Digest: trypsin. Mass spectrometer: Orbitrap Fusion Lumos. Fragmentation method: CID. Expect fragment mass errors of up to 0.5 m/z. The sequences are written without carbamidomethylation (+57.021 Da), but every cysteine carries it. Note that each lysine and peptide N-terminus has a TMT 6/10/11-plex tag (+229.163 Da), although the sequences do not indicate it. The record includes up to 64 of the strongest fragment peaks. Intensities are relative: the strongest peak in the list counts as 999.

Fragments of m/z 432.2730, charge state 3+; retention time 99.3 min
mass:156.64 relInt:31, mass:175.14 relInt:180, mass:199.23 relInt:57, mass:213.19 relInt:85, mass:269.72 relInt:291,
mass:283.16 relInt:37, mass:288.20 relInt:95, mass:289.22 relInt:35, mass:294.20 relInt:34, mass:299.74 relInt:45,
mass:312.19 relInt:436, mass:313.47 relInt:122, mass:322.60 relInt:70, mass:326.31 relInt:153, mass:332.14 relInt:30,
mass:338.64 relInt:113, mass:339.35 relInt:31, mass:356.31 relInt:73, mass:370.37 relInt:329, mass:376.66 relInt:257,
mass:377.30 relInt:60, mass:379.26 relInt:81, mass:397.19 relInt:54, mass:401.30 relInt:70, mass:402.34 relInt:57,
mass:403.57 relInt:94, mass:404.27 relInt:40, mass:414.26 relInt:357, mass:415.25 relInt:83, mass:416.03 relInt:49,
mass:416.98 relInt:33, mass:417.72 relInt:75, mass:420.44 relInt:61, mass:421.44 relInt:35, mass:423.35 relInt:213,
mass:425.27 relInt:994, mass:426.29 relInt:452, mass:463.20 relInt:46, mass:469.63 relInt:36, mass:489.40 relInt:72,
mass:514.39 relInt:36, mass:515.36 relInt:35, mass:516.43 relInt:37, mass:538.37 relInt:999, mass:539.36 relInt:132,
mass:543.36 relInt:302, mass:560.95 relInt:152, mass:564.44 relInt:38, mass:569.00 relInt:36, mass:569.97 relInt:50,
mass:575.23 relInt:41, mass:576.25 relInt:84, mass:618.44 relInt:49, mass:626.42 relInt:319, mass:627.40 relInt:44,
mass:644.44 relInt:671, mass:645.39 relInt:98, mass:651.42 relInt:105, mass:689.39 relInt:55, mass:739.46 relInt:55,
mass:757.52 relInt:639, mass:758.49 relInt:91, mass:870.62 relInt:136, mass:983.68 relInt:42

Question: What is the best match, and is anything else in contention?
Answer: ALETLLIHR, probability 99%

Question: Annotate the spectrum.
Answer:
156.64,y(2)²⁺
175.14,y(1)
213.19,y(3)²⁺
269.72,y(4)²⁺
294.20,y(2)-H2O
312.19,y(2)
326.31,y(5)²⁺
370.37,b(5)-H2O²⁺
376.66,y(6)²⁺
379.26,b(5)²⁺
414.26,b(2)
415.25,b(2)+i
425.27,y(3)
538.37,y(4)
539.36,y(4)+i
543.36,b(3)
560.95,b(8)²⁺
626.42,b(4)-H2O
627.40,b(4)-H2O+i
644.44,b(4)
645.39,b(4)+i
651.42,y(5)
739.46,b(5)-H2O
757.52,b(5)
758.49,b(5)+i
870.62,b(6)
983.68,b(7)

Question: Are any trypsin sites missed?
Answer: Count: 0.

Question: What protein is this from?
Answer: Delta-1-pyrroline-5-carboxylate synthase (ALDH18A1, P54886), residues 614 to 622.

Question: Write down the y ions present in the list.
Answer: y1, y2, y3, y4, y5 and y6.

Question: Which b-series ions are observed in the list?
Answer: b2, b3, b4, b5, b6, b7 and b8.